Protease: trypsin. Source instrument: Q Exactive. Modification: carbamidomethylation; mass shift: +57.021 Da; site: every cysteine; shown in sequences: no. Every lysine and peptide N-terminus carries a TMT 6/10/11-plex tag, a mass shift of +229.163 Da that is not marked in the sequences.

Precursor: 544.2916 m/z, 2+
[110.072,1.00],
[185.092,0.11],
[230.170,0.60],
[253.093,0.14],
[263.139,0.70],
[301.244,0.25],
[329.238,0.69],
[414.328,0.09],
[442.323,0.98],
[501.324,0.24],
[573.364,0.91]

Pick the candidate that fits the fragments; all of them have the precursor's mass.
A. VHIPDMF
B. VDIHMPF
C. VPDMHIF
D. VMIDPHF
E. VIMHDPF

Choose E, VIMHDPF. Count the b and y ions that match: 1 for A, 2 for B, 1 for C, 2 for D and 4 for E.

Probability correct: 90%
Peak labels:
* 110.072 = imm. H
* 442.323 = b2
* 573.364 = b3
* 263.139 = y2
* 329.238 = b1
* 230.170 = tag ion
* 301.244 = a1
* 253.093 = int(HD)
* 414.328 = a2